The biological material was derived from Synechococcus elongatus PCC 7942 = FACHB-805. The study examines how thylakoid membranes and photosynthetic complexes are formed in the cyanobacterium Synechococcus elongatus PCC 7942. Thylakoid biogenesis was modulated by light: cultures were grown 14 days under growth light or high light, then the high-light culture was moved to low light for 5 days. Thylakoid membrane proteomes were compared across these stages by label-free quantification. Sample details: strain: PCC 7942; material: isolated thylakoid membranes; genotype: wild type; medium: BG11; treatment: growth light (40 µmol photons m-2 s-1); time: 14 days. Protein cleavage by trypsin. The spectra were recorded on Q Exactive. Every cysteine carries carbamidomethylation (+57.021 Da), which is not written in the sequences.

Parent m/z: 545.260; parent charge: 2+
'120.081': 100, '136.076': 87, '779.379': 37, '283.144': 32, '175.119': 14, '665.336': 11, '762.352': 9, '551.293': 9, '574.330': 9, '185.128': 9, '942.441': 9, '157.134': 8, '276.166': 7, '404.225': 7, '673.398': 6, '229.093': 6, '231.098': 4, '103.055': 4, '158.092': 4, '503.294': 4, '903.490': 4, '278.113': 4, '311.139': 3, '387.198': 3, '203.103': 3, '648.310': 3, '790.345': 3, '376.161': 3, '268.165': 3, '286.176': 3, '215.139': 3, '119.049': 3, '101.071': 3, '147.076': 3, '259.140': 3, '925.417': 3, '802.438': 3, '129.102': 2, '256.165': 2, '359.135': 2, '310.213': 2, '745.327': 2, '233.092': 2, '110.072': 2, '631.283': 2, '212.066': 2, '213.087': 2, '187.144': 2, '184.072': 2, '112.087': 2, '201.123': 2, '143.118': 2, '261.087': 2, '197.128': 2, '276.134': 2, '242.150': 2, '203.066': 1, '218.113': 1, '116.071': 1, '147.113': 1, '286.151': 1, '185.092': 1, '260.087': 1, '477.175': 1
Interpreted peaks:
* 175.119 = y1 +R
* 276.166 = y2 +T
* 404.225 = y3 +Q
* 551.293 = y4 +F
* 665.336 = y5 +N
* 779.379 = y6 +N
* 942.441 = y7 +Y
* 311.139 = b2 +FY
* 158.092 = y1-NH3
* 259.140 = y2-NH3
* 387.198 = y3-NH3
* 648.310 = y5-NH3
* 762.352 = y6-NH3
* 925.417 = y7-NH3
* 283.144 = a2
* 229.093 = internal NN
* 276.134 = internal FQ
* 278.113 = internal YN
* 376.161 = internal NNF
* 101.071 = imm Q
* 112.087 = imm R-NH3
* 120.081 = imm F
* 136.076 = imm Y
Candidate peptides:
#1 FYNNFQTR: 0.99
Mods: none; Calculated mass: 1088.5039 Da; Backbone bonds with an ion: 7 of 7; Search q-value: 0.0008; Measured neutral mass: 1088.505 Da; Stretches of unproven order: none